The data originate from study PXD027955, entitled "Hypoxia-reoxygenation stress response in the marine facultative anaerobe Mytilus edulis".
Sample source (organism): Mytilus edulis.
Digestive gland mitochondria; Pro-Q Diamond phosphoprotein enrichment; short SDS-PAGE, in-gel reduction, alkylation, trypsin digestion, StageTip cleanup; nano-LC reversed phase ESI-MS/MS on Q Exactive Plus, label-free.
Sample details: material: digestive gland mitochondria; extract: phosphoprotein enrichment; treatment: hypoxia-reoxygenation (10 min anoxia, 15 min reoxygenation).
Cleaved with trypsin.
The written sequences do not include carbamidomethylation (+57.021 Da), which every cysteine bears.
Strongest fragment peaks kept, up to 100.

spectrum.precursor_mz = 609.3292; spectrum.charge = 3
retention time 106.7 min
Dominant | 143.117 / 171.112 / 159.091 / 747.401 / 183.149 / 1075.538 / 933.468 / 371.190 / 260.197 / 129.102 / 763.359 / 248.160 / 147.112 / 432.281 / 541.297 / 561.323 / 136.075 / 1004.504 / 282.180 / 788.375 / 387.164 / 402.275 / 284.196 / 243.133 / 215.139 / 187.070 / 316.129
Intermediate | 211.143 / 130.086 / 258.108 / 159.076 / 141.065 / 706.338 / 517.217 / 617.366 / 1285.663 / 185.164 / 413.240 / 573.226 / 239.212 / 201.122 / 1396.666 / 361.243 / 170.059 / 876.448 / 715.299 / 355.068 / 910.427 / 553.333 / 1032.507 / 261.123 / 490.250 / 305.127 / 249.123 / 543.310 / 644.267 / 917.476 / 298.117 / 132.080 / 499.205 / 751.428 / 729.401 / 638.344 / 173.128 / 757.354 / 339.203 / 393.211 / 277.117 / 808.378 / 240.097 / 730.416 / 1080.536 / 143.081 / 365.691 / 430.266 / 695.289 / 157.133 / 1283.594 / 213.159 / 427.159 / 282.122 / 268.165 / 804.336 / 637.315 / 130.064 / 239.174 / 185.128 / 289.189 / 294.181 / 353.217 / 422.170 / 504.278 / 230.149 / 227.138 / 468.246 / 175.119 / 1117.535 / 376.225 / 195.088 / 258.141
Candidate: AVLEQPIAAGEWEAITK
Estimated confidence: 0.99
Also possible: none
Precursor error: +2.0 ppm
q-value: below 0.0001
Protein match: MMEL1 (MEDL_17309, A0A8S3R7I6)
Protein positions: 157-173
Neutral mass: 1824.966 Da
Interpreted peaks: 129.102 y1-H2O, 130.086 y1-NH3, 143.117 a2, 147.112 y1, 159.091 W immonium, 171.112 b2, 230.149 y2-H2O, 240.097 int AGE-H2O, 248.160 y2, 258.108 int AGE, 282.180 int PIA, 284.196 b3, 339.203 int QPI, 353.217 int PIAA, 361.243 y3, 365.691 y6-NH3²⁺, 371.190 int LEQ, 387.164 int WEA, 413.240 b4, 432.281 y4, 468.246 int LEQP, 541.297 b5, 543.310 y5-H2O, 561.323 y5, 638.344 b6, 747.401 y6, 751.428 b7, 876.448 y7, 933.468 y8, 1004.504 y9, 1075.538 y10